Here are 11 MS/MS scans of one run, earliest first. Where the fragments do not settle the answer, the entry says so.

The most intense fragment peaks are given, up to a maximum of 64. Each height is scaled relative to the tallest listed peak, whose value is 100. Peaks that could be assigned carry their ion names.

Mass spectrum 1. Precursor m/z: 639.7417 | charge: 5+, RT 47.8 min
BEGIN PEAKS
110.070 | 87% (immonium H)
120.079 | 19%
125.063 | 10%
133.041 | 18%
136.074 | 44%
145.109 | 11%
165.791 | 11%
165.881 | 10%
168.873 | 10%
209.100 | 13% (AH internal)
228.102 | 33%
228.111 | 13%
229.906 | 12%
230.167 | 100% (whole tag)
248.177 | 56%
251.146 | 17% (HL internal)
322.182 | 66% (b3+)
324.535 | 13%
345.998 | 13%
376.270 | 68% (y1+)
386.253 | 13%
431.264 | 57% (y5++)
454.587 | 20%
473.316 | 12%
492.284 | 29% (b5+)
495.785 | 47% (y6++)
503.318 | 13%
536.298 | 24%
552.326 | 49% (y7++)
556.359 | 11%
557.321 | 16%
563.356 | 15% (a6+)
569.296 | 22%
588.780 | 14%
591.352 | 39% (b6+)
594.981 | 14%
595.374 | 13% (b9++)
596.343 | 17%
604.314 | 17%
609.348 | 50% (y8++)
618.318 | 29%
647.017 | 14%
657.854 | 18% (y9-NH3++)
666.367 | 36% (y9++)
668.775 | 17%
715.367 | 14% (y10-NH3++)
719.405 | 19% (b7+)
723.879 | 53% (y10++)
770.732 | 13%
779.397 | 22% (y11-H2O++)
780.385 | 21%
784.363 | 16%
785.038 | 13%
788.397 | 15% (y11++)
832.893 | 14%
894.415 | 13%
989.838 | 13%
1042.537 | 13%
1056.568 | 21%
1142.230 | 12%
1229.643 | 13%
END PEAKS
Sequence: LAHLGVQIK[TMT6plex]GEDEEDNNLEVRETK[TMT6plex]
Confidence in the match: 99%
Bond coverage: 13 of 23 | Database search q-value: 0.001

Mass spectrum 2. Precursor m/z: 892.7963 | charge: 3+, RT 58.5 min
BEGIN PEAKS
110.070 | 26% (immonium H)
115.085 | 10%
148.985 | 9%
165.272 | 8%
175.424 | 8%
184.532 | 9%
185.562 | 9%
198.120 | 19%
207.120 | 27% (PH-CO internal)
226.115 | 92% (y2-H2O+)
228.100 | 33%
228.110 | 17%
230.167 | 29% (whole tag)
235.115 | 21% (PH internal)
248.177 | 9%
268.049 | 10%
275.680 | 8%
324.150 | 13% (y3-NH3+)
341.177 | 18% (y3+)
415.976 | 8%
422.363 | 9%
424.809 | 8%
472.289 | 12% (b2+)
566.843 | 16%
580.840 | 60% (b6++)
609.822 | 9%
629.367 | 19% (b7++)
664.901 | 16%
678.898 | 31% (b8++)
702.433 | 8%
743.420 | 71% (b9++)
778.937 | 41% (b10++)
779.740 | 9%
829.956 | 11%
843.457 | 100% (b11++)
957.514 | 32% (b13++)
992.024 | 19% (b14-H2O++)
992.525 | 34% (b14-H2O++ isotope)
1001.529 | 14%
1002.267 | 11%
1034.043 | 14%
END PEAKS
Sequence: [TMT6plex]-LETK[TMT6plex]TEPVEAEVESTPHPQP
Confidence in the match: 90%
Bond coverage: 9 of 19 | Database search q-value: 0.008

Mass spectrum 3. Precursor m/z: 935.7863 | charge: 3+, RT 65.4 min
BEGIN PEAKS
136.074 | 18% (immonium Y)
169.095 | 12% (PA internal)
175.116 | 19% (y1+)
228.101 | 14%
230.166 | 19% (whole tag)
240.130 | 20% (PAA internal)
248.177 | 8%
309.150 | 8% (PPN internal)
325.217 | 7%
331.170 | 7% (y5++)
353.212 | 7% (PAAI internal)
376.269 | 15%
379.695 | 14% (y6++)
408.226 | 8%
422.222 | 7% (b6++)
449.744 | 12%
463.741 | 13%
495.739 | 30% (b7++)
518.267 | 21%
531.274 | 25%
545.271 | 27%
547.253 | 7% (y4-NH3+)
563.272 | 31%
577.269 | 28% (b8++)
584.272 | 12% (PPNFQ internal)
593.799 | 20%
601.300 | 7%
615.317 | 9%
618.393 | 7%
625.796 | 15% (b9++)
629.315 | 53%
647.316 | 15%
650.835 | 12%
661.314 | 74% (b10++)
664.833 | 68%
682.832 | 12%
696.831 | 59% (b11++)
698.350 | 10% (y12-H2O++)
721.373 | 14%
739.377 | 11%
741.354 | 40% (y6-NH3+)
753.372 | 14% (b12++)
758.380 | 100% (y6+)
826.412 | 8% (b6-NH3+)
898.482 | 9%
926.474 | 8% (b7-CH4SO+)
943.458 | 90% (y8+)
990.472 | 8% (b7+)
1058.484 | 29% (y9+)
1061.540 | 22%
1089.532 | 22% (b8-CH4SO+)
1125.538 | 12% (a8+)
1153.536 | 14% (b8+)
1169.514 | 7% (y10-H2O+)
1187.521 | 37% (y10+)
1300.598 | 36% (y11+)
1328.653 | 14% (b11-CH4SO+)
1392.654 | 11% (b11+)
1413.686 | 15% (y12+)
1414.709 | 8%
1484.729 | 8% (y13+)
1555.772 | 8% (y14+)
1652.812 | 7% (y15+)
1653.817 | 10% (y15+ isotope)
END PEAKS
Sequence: [TMT6plex]-DRPSSAM[Oxidation]YPAAILEN[Deamidated]GQPPNFQR
Confidence in the match: 99%
Bond coverage: 13 of 22 | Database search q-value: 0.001

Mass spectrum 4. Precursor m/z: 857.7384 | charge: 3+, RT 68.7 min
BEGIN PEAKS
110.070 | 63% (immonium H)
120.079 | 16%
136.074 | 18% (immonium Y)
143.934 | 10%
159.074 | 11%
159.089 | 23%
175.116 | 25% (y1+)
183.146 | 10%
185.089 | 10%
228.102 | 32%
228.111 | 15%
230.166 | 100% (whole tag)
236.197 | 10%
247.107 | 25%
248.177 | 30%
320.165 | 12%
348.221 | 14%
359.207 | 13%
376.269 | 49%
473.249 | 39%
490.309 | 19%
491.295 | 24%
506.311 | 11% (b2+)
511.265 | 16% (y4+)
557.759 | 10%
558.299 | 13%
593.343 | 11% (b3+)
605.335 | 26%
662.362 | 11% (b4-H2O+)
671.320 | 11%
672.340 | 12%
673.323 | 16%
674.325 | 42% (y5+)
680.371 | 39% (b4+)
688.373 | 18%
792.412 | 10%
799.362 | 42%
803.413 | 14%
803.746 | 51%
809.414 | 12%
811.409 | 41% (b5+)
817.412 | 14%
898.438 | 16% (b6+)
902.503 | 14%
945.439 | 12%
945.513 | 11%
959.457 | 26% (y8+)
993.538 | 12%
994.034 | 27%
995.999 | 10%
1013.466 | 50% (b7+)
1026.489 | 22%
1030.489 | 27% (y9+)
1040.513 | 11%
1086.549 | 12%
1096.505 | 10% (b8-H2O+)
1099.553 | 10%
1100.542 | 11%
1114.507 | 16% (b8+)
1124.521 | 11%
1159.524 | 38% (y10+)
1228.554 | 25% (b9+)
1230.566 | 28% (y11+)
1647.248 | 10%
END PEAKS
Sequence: [TMT6plex]-LYSSMSDTNLAEAGLN[Deamidated]YHAQR
Confidence in the match: 98%
Bond coverage: 15 of 20 | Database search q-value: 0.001

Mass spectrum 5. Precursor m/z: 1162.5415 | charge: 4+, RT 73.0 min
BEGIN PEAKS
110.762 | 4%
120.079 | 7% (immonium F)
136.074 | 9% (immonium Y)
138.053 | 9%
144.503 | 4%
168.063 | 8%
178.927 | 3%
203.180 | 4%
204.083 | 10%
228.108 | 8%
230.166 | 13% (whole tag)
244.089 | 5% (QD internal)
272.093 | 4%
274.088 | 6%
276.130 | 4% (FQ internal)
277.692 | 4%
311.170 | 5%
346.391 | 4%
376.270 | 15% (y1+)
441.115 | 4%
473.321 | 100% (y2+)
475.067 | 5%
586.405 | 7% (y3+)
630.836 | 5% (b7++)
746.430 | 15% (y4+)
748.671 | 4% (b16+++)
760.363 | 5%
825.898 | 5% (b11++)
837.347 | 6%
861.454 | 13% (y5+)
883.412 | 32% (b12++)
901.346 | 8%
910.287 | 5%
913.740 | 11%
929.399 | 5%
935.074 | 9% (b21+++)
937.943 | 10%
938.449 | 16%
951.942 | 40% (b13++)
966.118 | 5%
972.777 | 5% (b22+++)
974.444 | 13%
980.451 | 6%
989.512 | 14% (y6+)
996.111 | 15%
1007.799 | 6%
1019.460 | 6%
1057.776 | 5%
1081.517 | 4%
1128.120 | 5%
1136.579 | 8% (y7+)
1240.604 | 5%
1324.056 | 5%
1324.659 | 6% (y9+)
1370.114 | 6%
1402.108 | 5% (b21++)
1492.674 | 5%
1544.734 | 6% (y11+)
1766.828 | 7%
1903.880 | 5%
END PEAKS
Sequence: [TMT6plex]-EQEASK[TMT6plex]ESESSDHPPM[Oxidation]VSEEDISVGYSTFQDC[Carbamidomethyl]LPK[TMT6plex] selected as M+1
Confidence in the match: 90%
Bond coverage: 16 of 34 | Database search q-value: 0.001

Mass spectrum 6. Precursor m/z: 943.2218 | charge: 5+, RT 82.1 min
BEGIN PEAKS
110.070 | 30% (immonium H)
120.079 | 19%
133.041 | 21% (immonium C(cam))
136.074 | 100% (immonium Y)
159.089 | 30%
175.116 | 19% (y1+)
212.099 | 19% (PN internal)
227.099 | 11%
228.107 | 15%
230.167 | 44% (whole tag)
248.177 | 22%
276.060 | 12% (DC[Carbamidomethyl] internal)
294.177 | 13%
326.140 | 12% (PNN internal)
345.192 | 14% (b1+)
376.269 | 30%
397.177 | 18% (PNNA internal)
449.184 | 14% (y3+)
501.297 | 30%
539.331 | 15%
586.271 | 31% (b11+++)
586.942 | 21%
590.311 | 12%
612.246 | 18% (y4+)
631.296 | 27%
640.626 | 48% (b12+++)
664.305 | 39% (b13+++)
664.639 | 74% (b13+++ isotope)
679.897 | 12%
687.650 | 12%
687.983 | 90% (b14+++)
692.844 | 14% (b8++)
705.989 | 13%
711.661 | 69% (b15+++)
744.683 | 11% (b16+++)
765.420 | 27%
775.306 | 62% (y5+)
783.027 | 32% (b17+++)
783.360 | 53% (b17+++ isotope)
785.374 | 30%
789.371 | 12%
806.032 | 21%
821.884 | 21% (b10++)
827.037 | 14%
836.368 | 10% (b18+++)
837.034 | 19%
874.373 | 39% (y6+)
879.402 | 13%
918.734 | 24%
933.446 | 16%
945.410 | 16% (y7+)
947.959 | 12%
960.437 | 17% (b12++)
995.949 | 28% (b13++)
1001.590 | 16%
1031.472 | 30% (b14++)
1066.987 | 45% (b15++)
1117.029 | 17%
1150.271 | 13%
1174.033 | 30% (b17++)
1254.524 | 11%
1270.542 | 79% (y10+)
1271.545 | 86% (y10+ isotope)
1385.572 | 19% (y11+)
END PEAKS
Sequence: [TMT6plex]-DEGNNHMK[TMT6plex]EENYAAAVDC[Carbamidomethyl]YTQAIELDPNNAVYYC[Carbamidomethyl]NR selected as M+2
Confidence in the match: 98%
Bond coverage: 19 of 35

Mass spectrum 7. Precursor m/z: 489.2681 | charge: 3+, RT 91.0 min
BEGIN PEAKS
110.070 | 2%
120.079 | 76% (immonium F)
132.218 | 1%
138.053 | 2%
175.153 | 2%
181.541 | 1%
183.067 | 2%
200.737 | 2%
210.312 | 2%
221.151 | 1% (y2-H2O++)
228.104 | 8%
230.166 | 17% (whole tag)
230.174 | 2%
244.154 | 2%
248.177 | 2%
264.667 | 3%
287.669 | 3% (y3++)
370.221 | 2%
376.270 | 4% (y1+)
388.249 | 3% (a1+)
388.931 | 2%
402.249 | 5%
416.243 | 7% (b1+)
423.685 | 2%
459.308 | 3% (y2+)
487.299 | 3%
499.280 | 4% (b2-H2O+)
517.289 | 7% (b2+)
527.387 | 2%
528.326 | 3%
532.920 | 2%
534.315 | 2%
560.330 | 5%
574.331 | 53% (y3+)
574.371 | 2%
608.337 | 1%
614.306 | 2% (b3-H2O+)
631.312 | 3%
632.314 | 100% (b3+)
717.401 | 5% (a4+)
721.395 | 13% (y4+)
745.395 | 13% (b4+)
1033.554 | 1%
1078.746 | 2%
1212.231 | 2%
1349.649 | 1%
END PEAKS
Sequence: [TMT6plex]-WTDLFDT[Dehydrated]K[TMT6plex]
Confidence in the match: 55%
Alternative assignments: [TMT6plex]-WTDLFD[Dehydrated]TK[TMT6plex], probability 35%
Positional isomers that this scan does not fully resolve.

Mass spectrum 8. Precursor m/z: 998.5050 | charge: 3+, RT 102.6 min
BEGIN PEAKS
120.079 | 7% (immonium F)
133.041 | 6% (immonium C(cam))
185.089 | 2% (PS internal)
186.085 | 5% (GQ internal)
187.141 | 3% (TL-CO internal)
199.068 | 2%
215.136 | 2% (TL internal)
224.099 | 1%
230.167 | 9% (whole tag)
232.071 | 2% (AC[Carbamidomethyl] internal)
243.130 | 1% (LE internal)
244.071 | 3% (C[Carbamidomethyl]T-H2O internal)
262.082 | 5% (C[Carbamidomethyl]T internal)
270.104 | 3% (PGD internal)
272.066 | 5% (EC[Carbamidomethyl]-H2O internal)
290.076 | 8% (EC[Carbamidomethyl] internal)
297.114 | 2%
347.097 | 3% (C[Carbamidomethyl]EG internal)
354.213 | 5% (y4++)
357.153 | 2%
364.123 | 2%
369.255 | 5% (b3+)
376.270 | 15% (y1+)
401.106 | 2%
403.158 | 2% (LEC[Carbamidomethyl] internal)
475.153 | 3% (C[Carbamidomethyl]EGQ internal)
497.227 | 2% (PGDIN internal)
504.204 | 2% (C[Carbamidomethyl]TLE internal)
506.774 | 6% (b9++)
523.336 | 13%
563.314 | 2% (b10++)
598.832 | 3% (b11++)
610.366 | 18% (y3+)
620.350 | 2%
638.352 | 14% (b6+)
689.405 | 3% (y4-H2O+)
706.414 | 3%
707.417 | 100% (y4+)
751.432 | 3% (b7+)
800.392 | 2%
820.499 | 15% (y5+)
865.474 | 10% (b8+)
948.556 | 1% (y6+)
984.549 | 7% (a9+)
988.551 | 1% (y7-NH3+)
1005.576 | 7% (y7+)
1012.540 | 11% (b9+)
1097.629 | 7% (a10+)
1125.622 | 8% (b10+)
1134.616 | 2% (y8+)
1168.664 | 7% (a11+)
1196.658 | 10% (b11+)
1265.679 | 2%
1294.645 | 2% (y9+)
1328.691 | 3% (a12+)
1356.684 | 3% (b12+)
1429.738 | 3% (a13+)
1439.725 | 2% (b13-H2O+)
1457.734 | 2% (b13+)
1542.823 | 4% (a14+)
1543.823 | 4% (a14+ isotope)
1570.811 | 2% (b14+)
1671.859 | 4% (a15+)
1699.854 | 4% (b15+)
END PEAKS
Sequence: LVRPGDINFLAC[Carbamidomethyl]TLEC[Carbamidomethyl]EGQLPSFK[TMT6plex]
Confidence in the match: 99%
Bond coverage: 18 of 23 | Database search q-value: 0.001

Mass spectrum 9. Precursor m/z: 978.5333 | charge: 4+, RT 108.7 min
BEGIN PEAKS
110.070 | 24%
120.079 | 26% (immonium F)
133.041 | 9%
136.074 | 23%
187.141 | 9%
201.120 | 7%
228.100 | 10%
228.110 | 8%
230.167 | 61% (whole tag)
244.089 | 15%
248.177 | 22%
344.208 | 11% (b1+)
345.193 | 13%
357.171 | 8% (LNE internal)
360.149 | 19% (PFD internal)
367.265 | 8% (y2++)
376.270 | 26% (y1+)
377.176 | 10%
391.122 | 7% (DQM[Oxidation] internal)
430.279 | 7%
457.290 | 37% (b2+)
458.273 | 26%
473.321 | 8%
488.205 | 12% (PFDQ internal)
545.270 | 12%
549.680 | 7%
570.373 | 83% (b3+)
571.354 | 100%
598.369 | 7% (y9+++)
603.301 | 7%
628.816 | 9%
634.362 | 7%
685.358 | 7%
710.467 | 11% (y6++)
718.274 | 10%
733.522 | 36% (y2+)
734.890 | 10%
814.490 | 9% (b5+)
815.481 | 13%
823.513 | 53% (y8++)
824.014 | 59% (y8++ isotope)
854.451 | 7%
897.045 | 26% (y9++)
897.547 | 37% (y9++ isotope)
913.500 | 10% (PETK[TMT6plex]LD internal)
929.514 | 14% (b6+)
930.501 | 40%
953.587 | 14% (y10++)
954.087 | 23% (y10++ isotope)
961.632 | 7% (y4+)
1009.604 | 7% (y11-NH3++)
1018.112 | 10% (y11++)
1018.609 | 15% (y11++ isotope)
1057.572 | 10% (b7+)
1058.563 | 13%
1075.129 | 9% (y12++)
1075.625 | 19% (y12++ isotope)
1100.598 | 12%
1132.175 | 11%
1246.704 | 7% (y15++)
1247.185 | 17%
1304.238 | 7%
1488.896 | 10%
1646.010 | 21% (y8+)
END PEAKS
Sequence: [TMT6plex]-NIIPFDQM[Oxidation]TIDDLNEIFPETK[TMT6plex]LDK[TMT6plex]K[TMT6plex] selected as M+1
Confidence in the match: 45%
Alternative assignments: [TMT6plex]-NIIPFDQM[Oxidation]TIDDLN[Deamidated]EIFPETK[TMT6plex]LDK[TMT6plex]K[TMT6plex], probability 25%; [TMT6plex]-N[Deamidated]IIPFDQM[Oxidation]TIDDLNEIFPETK[TMT6plex]LDK[TMT6plex]K[TMT6plex], probability 10%

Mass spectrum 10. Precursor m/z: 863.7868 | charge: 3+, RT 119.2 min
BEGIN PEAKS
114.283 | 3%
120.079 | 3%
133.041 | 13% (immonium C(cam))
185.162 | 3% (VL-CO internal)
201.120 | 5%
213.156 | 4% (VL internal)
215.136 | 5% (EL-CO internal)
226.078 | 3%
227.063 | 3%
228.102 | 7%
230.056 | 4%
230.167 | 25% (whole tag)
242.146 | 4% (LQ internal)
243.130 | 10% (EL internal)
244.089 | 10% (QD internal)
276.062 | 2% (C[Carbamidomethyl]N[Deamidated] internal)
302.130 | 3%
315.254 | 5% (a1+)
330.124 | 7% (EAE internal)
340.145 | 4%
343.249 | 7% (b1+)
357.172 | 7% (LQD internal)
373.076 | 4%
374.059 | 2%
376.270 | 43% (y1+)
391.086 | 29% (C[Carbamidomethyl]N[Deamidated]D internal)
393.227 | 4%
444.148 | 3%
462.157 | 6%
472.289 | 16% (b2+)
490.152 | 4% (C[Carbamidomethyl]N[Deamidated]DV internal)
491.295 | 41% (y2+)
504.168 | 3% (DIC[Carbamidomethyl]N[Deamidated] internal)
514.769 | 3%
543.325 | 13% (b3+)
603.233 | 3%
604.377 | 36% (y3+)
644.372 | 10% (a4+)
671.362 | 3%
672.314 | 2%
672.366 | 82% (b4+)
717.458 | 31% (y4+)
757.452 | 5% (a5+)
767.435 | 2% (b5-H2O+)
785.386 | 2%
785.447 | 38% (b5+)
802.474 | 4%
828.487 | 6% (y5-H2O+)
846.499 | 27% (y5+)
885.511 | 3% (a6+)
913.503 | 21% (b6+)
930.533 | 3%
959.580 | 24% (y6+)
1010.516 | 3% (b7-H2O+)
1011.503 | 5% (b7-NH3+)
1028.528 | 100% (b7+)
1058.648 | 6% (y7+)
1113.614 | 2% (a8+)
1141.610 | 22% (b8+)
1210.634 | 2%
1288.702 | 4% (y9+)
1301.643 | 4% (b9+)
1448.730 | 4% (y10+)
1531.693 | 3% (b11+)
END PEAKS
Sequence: [TMT6plex]-IEAELQDIC[Carbamidomethyl]N[Deamidated]DVLELLDK[TMT6plex]
Confidence in the match: 95%
Bond coverage: 16 of 17 | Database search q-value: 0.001

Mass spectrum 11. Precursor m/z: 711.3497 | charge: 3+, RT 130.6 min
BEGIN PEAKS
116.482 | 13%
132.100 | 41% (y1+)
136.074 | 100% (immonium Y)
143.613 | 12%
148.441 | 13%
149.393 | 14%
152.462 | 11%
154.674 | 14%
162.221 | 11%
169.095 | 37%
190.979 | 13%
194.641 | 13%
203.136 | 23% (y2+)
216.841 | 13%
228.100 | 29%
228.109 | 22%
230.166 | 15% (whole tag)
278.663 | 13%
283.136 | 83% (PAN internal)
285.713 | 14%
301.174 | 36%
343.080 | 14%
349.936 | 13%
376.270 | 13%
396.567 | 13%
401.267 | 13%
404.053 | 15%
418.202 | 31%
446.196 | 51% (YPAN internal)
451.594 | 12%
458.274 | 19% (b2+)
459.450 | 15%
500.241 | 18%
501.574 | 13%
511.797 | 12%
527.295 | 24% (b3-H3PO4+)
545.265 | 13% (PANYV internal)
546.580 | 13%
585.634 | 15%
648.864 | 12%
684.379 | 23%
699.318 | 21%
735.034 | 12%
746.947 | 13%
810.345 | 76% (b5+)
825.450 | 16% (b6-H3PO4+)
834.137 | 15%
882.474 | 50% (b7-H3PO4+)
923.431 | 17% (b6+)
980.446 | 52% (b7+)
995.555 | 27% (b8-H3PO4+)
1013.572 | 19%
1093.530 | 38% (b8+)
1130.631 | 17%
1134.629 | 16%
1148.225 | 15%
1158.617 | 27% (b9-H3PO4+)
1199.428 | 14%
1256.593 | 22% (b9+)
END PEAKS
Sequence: [TMT6plex]-LDS[Phospho]GQLGLYPANYVEAI
Confidence in the match: 90%
Bond coverage: 8 of 16

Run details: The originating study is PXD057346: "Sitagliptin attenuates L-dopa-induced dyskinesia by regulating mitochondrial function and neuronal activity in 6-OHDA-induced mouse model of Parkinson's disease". The sample was taken from Mus musculus. Experimental condition: run type: fraction series; material: striatum; mixed conditions: vehicle + L-dopa and sitagliptin + L-dopa; fraction: fraction 11. Enzyme: trypsin. The instrument was Orbitrap Exploris 240, and the fragmentation method was HCD.